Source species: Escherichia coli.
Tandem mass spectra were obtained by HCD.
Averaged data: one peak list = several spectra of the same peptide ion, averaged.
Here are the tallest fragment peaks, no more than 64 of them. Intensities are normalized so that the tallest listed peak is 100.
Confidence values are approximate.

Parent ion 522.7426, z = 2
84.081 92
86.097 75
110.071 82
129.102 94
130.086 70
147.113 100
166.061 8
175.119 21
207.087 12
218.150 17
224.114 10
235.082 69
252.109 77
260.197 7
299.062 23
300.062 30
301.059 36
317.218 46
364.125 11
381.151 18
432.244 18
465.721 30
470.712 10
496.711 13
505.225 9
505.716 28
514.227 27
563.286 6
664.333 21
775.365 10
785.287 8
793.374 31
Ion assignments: 84.081 = imm. K-17, 86.097 = imm. L/I, 110.071 = imm. H, 129.102 = y1-18, 130.086 = y1-17, 147.113 = y1, 224.114 = a2, 235.082 = b2-17, 252.109 = b2, 260.197 = y2, 317.218 = y3, 364.125 = b3-17, 381.151 = b3, 432.244 = y4, 465.721 = y8^2, 514.227 = precursor-17^2, 563.286 = y5, 664.333 = y6, 775.365 = y7-18, 785.287 = b7, 793.374 = y7
Rank 1: NHETMN(+0.98)GIK, probability 0.99
PTMs: deamidation on N6 | Calculated mass: 1043.4706 Da | Explained intensity: 81% | Bond coverage: 8 of 8 | Protein match: Nickel-binding periplasmic protein (nikA, P33590) | Protein positions: 171-179 | Residues whose order the peaks leave open: none